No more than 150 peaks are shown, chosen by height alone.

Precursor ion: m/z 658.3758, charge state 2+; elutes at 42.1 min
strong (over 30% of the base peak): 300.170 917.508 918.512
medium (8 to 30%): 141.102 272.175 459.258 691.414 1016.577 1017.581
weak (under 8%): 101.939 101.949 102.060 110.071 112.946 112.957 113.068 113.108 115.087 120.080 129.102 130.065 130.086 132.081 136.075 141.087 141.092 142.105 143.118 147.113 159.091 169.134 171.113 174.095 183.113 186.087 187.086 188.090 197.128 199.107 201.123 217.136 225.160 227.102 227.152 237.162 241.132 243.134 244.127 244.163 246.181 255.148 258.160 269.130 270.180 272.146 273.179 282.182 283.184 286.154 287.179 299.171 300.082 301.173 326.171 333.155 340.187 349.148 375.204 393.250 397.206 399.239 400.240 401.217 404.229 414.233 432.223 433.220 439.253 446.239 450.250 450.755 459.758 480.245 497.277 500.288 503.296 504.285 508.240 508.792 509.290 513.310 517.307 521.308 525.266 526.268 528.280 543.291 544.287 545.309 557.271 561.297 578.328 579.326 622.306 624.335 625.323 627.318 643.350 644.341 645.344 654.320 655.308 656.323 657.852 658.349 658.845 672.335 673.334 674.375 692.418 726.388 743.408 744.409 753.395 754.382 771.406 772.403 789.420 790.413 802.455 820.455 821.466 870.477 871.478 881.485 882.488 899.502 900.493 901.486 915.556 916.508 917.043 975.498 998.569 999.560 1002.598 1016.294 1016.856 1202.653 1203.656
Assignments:
m/z 917.508: y8+
m/z 300.170: b2+
m/z 918.512: y8+ 13C
m/z 272.175: a2+
m/z 1016.577: y9+
m/z 459.258: y8++
m/z 691.414: y6+
m/z 1017.581: y9+ 13C
m/z 672.335: PELGQF internal
m/z 301.173: b2+ 13C
m/z 578.328: y5+
m/z 399.239: b3+
m/z 459.758: y8++ 13C
m/z 525.266: PELGQ internal
m/z 820.455: y7+
m/z 227.102: PE internal
m/z 159.091: W immonium
m/z 508.792: y9++
m/z 273.179: a2+ 13C
m/z 258.160: WV-CO internal
m/z 129.102: y1-H2O+
m/z 692.418: y6+ 13C
m/z 340.187: PEL internal
m/z 393.250: y3+
m/z 899.502: y8-H2O+
m/z 1202.653: y10+
m/z 673.334: PELGQF internal 13C
m/z 199.107: PE-CO internal
m/z 147.113: y1+
m/z 521.308: y4+
m/z 821.466: y7+ 13C
m/z 1203.656: y10+ 13C
m/z 286.154: WV internal
m/z 446.239: LGQF internal
m/z 333.155: GQF internal
m/z 432.223: GQFV internal
m/z 397.206: PELG internal
m/z 120.080: F immonium
m/z 579.326: y5+ 13C
m/z 171.113: LG internal
m/z 299.171: LGQ internal
m/z 526.268: PELGQ internal 13C
m/z 509.290: y9++ 13C
m/z 504.285: y4-NH3+
m/z 561.297: y5-NH3+
m/z 450.250: y8-H2O++
m/z 400.240: b3+ 13C
m/z 246.181: y2+
m/z 197.128: VP internal
m/z 130.086: y1-NH3+
m/z 143.118: LG-CO internal
m/z 326.171: VPE internal
m/z 503.296: y4-H2O+
m/z 998.569: y9-H2O+
m/z 169.134: VP-CO internal
m/z 186.087: GQ internal
m/z 450.755: y8-H2O++ 13C
m/z 439.253: VPEL internal
m/z 375.204: QFV internal
m/z 243.134: EL internal
Match: IWVPELGQFVK
P(correct): 99%
PTMs: none | Molecular formula: C65H98N14O15 | Theoretical neutral mass: 1314.7336 Da | Precursor mass error: +2.6 ppm | Intensity explained: 79% | Bonds covered: 10 of 10 | Organism: Akkermansia muciniphila | Residues whose order the peaks leave open: none

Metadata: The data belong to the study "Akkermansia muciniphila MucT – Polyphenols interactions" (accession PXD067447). Species of origin: Akkermansia muciniphila ATCC BAA-835. Sample conditions: strain: MucT (ATCC BAA-835); material: cells; medium: basal medium; treatment: vehicle control; time: 21 h. Proteins were cut into peptides with trypsin. Measured on Orbitrap Exploris 480 (HCD).